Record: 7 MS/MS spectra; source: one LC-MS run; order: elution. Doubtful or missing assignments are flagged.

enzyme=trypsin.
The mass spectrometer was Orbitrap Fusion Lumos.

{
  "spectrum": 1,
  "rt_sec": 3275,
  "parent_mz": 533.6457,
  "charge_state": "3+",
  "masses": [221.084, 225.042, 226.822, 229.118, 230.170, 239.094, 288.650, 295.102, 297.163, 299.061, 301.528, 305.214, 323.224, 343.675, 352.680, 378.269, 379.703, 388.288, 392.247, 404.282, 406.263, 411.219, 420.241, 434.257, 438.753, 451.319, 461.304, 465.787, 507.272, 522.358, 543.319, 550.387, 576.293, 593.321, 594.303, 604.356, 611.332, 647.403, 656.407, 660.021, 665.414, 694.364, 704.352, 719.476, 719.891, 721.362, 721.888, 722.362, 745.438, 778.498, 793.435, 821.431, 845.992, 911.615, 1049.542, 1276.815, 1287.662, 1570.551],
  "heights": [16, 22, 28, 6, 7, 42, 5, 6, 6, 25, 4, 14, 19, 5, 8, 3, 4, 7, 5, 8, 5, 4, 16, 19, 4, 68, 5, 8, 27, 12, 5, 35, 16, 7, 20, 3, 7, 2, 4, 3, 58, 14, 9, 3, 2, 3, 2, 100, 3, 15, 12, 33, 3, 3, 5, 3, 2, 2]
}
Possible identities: {"(+304.21)-SN(+0.98)SQVIDVK(+304.21)": "98%"}
Modified residues: a TMTpro tag on the N-terminus, deamidation on N2 and a TMTpro tag on K9; Theoretical neutral mass: 1597.9172 Da; Intensity explained: 56%; Bond coverage: 8 of 8; Observed mass: 1597.915 Da
Peak identities: {"451.319": "y1", "550.387": "y2", "665.414": "y3", "778.498": "y4", "392.247": "b1", "507.272": "b2", "594.303": "b3", "722.362": "b4", "821.431": "b5", "1049.542": "b7", "647.403": "y3-H2O", "576.293": "b3-H2O", "704.352": "b4-H2O", "694.364": "a4", "793.435": "a5", "229.118": "int ID", "305.214": "cleaved tag"}

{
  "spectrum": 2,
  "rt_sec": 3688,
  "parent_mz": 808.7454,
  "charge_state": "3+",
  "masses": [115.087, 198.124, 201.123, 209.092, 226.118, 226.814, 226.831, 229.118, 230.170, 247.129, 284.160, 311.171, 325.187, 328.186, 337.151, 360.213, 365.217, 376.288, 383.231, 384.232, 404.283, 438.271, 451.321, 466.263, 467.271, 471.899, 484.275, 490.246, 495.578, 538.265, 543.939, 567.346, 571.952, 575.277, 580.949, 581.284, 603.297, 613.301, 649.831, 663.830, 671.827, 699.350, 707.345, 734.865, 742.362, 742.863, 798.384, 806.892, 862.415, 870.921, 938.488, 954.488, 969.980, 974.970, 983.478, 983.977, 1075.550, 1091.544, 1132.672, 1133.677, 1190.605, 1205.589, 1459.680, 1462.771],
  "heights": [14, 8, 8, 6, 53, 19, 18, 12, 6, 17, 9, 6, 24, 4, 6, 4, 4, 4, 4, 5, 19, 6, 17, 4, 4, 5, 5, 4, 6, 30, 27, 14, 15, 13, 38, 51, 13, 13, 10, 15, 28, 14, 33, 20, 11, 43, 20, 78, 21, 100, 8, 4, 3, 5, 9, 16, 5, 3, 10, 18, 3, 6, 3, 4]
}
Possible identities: {"(+304.21)-VYAGNEH(+15.99)NHAAQQPQVLDI": "70%", "none of these": "30%"}
Observed mass: 2423.214 Da
Peak identities: {"247.129": "y2", "360.213": "y3", "404.283": "b1", "567.346": "b2", "938.488": "b6", "1091.544": "b7", "1205.589": "b8", "603.297": "b8^2", "671.827": "b9^2", "707.345": "b10^2", "742.863": "b11^2", "806.892": "b12^2", "870.921": "b13^2", "983.478": "b15^2", "229.118": "y2-H2O", "734.865": "y13-H2O^2", "798.384": "b12-NH3^2", "862.415": "b13-NH3^2", "974.970": "b15-NH3^2", "376.288": "a1", "198.124": "int QP-CO", "226.118": "int QP", "325.187": "int PQV", "328.186": "int VLD", "438.271": "int PQVL", "983.977": "b15^2+i"}

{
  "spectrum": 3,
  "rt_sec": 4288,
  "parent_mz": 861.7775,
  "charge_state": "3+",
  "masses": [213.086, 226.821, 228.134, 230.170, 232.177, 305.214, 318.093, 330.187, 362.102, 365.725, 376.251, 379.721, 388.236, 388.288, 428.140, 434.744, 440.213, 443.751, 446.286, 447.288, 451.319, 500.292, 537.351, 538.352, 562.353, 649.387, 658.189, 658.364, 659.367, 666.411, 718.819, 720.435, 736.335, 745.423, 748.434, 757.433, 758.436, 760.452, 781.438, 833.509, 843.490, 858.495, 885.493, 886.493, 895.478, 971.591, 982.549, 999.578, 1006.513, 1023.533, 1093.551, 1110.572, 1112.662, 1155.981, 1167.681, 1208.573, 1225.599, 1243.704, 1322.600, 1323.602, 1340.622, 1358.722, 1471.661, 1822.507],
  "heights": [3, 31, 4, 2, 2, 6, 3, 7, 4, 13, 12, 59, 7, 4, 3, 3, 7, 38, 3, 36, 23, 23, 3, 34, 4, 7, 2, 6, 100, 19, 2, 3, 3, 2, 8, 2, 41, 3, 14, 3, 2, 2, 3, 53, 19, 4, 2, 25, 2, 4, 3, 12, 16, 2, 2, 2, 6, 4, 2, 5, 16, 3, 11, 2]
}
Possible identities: {"(+304.21)-AAPDVQLLMN(+0.98)DSQNDQSK(+304.21)": "99%"}
Modified residues: a TMTpro tag on the N-terminus, deamidation on N10 and a TMTpro tag on K18; Theoretical neutral mass: 2582.3143 Da; Intensity explained: 67%; Bond coverage: 16 of 17; Observed mass: 2582.311 Da
Peak identities: {"451.319": "y1", "538.352": "y2", "666.411": "y3", "781.438": "y4", "895.478": "y5", "1023.533": "y6", "1110.572": "y7", "1225.599": "y8", "1340.622": "y9", "1471.661": "y10", "736.335": "y10^2", "376.251": "b1", "447.288": "b2", "659.367": "b4", "758.436": "b5", "886.493": "b6", "999.578": "b7", "1112.662": "b8", "1243.704": "b9", "1358.722": "b10", "649.387": "y3-NH3", "1006.513": "y6-NH3", "1093.551": "y7-NH3", "1208.573": "y8-NH3", "1323.602": "y9-NH3", "982.549": "b7-NH3", "858.495": "a6", "213.086": "int PD", "228.134": "int VQ", "318.093": "int N(+0.98)DS", "362.102": "int MN(+0.98)D", "440.213": "int PDVQ", "305.214": "cleaved tag"}

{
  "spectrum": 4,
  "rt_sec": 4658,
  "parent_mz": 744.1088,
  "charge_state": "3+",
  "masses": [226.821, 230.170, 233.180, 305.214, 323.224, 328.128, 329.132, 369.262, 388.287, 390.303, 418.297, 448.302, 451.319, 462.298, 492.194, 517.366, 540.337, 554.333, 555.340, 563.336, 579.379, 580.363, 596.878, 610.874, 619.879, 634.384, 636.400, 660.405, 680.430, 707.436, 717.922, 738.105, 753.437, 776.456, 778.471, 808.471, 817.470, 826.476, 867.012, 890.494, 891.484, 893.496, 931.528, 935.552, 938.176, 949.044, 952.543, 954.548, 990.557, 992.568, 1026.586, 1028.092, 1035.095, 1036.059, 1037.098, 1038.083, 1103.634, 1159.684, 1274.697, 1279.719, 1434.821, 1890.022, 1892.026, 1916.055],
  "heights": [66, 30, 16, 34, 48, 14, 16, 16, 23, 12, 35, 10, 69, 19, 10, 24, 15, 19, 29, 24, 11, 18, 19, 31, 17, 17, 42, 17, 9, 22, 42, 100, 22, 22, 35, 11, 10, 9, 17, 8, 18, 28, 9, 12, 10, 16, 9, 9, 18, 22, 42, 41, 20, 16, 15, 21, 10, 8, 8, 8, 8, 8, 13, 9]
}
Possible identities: {"(+304.21)-K(+304.21)WW(+15.99)IVDAAGQK(+304.21)": "65%", "(+304.21)-K(+304.21)W(+15.99)WIVDAAGQK(+304.21)": "10%", "none of these": "25%"}
Observed mass: 2229.305 Da
Peak identities for the first candidate: {"451.319": "y1", "579.379": "y2", "636.400": "y3", "707.436": "y4", "778.471": "y5", "893.496": "y6", "992.568": "y7", "369.262": "b1^2", "462.298": "b2^2", "563.336": "b3^2", "619.879": "b4^2", "826.476": "b9^2", "890.494": "b10^2", "554.333": "b3-H2O^2", "610.874": "b4-H2O^2", "660.405": "b5-H2O^2", "1434.821": "b6-H2O", "717.922": "b6-H2O^2", "753.437": "b7-H2O^2", "817.470": "b9-H2O^2", "738.105": "precursor-H2O^3", "305.214": "cleaved tag"}

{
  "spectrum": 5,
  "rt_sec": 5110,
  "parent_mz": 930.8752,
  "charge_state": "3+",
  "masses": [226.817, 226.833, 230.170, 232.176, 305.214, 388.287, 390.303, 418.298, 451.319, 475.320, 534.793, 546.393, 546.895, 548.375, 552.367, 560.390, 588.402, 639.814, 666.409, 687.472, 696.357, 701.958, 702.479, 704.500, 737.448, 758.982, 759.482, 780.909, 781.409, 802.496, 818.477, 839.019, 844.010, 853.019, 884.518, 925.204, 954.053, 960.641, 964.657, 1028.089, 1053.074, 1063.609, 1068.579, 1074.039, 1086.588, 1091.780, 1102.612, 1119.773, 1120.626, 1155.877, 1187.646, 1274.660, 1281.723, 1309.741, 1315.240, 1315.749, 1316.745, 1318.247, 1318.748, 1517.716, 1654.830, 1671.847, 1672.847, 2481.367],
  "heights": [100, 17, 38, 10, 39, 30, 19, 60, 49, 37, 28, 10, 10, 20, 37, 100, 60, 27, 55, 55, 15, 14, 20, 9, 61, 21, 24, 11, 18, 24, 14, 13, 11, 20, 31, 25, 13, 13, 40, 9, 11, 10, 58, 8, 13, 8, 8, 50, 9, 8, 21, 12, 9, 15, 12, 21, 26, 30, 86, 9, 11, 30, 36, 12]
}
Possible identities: {"(+304.21)-LGIVK(+304.21)PWNSTW(+15.99)FANTK(+304.21)": "90%"}
Modified residues: a TMTpro tag on the N-terminus, a TMTpro tag on K5, oxidation on W11 and a TMTpro tag on K16; Theoretical neutral mass: 2789.6050 Da; Intensity explained: 61%; Bond coverage: 14 of 15; Observed mass: 2789.604 Da
Peak identities: {"451.319": "y1", "552.367": "y2", "666.409": "y3", "737.448": "y4", "884.518": "y5", "1086.588": "y6", "1187.646": "y7", "1274.660": "y8", "1671.847": "y11", "418.298": "b1", "475.320": "b2", "588.402": "b3", "687.472": "b4", "1119.773": "b5", "560.390": "b5^2", "701.958": "b7^2", "758.982": "b8^2", "802.496": "b9^2", "853.019": "b10^2", "954.053": "b11^2", "1068.579": "y6-H2O", "534.793": "y6-H2O^2", "1654.830": "y11-NH3", "844.010": "b10-H2O^2", "390.303": "a1", "1091.780": "a5", "925.204": "precursor-NH3^3", "702.479": "int GIVK(+304.21)", "305.214": "cleaved tag", "759.482": "b8^2+i", "1672.847": "y11+i"}

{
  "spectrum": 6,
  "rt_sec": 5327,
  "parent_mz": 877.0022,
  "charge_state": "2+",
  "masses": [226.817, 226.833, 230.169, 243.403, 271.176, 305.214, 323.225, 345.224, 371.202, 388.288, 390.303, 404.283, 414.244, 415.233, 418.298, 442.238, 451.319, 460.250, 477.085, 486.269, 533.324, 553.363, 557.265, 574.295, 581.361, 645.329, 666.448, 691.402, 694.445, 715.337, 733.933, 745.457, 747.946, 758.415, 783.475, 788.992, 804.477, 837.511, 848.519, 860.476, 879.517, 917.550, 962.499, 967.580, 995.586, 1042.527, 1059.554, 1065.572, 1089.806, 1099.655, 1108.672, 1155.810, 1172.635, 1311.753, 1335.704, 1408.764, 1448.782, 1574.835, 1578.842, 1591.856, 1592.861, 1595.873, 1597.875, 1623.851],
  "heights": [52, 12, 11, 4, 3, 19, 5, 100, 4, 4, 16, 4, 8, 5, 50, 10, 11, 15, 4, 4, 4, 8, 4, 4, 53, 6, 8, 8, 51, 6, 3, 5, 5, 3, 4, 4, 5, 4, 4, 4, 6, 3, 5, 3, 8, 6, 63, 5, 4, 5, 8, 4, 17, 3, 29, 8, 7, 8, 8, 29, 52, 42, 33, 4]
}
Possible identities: {"(+304.21)-LYLPGFLANN(+0.98)GIR": "99%"}
Modified residues: a TMTpro tag on the N-terminus and deamidation on N10; Theoretical neutral mass: 1751.9895 Da; Intensity explained: 57%; Bond coverage: 10 of 12; Observed mass: 1751.990 Da
Peak identities: {"345.224": "y3", "460.250": "y4", "574.295": "y5", "645.329": "y6", "758.415": "y7", "962.499": "y9", "1059.554": "y10", "1172.635": "y11", "1335.704": "y12", "418.298": "b1", "581.361": "b2", "694.445": "b3", "848.519": "b5", "995.586": "b6", "1108.672": "b7", "271.176": "y2-NH3", "442.238": "y4-H2O", "557.265": "y5-NH3", "1042.527": "y10-NH3", "1448.782": "b11-NH3", "390.303": "a1", "553.363": "a2", "666.448": "a3", "415.233": "int LPGF", "486.269": "int PGFLA", "305.214": "cleaved tag"}

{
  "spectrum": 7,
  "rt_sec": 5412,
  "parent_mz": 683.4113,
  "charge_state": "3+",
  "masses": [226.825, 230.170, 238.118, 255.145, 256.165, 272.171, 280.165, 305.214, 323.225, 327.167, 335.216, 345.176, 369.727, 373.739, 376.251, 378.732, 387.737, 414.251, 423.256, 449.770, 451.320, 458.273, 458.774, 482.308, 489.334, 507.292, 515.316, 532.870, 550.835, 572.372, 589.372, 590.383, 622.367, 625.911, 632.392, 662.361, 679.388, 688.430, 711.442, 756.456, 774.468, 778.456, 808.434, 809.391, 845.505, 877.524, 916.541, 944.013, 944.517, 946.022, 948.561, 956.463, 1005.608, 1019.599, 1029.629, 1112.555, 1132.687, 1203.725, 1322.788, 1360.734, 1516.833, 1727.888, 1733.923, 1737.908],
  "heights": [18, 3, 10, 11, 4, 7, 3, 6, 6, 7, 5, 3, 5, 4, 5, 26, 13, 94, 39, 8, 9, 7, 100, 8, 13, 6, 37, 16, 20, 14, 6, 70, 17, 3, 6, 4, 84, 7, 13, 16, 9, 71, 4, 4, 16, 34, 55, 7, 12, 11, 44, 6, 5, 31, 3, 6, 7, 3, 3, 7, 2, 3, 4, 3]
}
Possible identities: {"(+304.21)-ALTPSAALAAVVGAS(-18.01)PLPR": "85%", "none of these": "15%"}
Modified residues: a TMTpro tag on the N-terminus and dehydration on S15; Theoretical neutral mass: 2047.2114 Da; Intensity explained: 51%; Bond coverage: 14 of 18; Observed mass: 2047.212 Da
Peak identities: {"272.171": "y2", "482.308": "y4", "622.367": "y6", "679.388": "y7", "778.456": "y8", "877.524": "y9", "948.561": "y10", "1019.599": "y11", "1132.687": "y12", "1203.725": "y13", "376.251": "b1", "489.334": "b2", "590.383": "b3", "774.468": "b5", "845.505": "b6", "916.541": "b7", "1029.629": "b8", "255.145": "y2-NH3", "662.361": "y7-NH3", "572.372": "b3-H2O", "756.456": "b5-H2O", "238.118": "int AS(-18.01)P", "256.165": "int AAL", "280.165": "int S(-18.01)PL", "327.167": "int PSAA", "305.214": "cleaved tag"}